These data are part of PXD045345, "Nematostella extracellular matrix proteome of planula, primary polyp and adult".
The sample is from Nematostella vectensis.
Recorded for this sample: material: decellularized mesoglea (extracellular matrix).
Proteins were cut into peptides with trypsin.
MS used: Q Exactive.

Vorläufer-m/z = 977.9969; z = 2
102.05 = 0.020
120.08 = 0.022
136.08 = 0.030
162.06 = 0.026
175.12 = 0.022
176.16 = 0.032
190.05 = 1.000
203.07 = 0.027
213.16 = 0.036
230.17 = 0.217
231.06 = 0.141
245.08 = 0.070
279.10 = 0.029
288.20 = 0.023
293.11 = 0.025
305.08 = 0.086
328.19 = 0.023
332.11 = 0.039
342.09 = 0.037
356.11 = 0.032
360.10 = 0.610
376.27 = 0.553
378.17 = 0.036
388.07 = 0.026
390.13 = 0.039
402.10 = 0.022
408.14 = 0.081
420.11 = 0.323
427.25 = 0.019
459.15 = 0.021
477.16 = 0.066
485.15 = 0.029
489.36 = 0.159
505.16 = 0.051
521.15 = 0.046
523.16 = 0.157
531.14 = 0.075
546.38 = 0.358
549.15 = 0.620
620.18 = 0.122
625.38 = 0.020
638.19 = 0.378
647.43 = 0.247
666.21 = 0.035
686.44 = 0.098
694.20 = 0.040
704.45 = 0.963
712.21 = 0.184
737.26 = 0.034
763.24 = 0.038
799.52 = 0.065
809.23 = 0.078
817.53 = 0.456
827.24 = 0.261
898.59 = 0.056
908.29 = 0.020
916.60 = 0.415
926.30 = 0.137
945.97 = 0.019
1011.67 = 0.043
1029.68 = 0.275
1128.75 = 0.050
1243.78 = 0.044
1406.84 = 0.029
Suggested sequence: (ac)-M(ox)DDEYDVIVLGTGLK(tmt)
Confidence: 99%
Also possible: none
Modifications: acetylation on the N-terminus, oxidation on M1 and a TMT 6/10/11-plex tag on K15
Elemental formula: C83[13C]4H140N17[15N]O30S
Monoisotopic mass: 1953.9808 Da
Error: -0.8 ppm
Matched intensity: 90%
Backbone bonds with an ion: 14 of 14
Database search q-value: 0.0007
Order taken from the database: none
Matched peaks:
m/z 376.27: y_1
m/z 489.36: y_2
m/z 546.38: y_3
m/z 647.43: y_4
m/z 704.45: y_5
m/z 817.53: y_6
m/z 916.60: y_7
m/z 1029.68: y_8
m/z 1128.75: y_9
m/z 1243.78: y_10
m/z 1406.84: y_11
m/z 190.05: b_1
m/z 305.08: b_2
m/z 420.11: b_3
m/z 549.15: b_4
m/z 712.21: b_5
m/z 827.24: b_6
m/z 926.30: b_7
m/z 686.44: y_5-H2O
m/z 799.52: y_6-H2O
m/z 898.59: y_7-H2O
m/z 1011.67: y_8-H2O
m/z 356.11: b_3-CH4SO
m/z 402.10: b_3-H2O
m/z 485.15: b_4-CH4SO
m/z 531.14: b_4-H2O
m/z 694.20: b_5-H2O
m/z 763.24: b_6-CH4SO
m/z 809.23: b_6-H2O
m/z 908.29: b_7-H2O
m/z 162.06: a_1
m/z 521.15: a_4
m/z 203.07: internal-DD-CO
m/z 213.16: internal-VI
m/z 231.06: internal-DD
m/z 245.08: internal-DE
m/z 279.10: internal-YD
m/z 293.11: internal-EY
m/z 328.19: internal-DVI
m/z 342.09: internal-DDE-H2O
m/z 360.10: internal-DDE
m/z 378.17: internal-YDV
m/z 390.13: internal-DEY-H2O
m/z 408.14: internal-DEY
m/z 427.25: internal-DVIV
m/z 523.16: internal-DDEY
m/z 102.05: E immonium
m/z 136.08: Y immonium
m/z 230.17: whole tag